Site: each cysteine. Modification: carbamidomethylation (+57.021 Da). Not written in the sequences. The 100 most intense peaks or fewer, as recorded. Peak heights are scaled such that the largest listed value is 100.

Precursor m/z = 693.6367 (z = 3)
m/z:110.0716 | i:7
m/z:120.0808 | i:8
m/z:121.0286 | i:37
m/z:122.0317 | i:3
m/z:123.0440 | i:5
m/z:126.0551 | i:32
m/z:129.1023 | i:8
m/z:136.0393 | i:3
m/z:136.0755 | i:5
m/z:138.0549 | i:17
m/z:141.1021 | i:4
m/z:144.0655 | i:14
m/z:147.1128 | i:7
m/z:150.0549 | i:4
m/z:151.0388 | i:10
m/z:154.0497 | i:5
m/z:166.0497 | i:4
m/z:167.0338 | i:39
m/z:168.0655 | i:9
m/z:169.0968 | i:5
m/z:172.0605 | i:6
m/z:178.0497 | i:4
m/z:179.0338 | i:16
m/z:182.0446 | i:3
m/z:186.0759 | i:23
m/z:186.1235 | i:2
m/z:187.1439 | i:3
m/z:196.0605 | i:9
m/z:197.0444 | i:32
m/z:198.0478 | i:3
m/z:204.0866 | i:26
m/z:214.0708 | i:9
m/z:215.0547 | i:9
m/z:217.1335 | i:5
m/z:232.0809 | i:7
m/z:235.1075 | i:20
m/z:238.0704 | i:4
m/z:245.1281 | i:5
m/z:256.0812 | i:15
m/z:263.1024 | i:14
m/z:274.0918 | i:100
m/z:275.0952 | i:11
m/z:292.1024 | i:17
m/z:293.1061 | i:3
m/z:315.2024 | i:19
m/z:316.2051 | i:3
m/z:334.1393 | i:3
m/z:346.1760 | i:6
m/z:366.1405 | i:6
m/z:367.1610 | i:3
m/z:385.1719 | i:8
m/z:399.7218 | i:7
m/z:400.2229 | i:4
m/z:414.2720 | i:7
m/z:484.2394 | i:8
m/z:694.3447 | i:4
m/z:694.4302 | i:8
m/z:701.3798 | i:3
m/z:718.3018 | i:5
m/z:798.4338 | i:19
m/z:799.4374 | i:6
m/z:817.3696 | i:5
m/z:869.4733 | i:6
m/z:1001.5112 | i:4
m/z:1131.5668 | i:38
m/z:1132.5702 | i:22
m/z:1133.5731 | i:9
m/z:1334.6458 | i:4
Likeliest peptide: DFAPAS[Glycan:O-HexNAc1Hex1NeuAc2]EVPAK (90%)
PTMs: O-linked sugar of composition HexNAc1Hex1NeuAc2 on S6
Observed mass: 2077.888 Da
Order not fixed by the main ion series: D1-F2, A5-E7, P9-A10
Labelled peaks:
147.1128: y1
315.2024: y3
414.2720: y4
701.3798: y7
798.4338: y8
399.7218: y8(2+)
869.4733: y9
263.1024: b2
334.1393: b3
718.3018: b7
817.3696: b8
129.1023: y1-H2O
235.1075: a2
138.0549: HexNAc fragment oxonium
144.0655: HexNAc fragment oxonium
168.0655: HexNAc-2H2O oxonium
186.0759: HexNAc-H2O oxonium
204.0866: HexNAc oxonium
274.0918: NeuAc-H2O oxonium
292.1024: NeuAc oxonium
366.1405: HexHexNAc oxonium
1131.5668: Y0
1334.6458: Y1
141.1021: int AP-CO
169.0968: int AP
385.1719: int PASE
484.2394: int PASEV
120.0808: immonium F
275.0952: NeuAc-H2O oxonium isotope
293.1061: NeuAc oxonium isotope
316.2051: y3 isotope
400.2229: y8(2+) isotope
799.4374: y8 isotope
1132.5702: Y0 isotope
1133.5731: Y0 2nd isotope

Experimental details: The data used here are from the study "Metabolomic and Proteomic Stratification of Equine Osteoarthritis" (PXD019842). Biological source: Equus caballus. Experimental condition: material: synovial fluid; extract: ProteoMiner depleted. Proteins were cut into peptides with trypsin. The mass spectrometer was Q Exactive.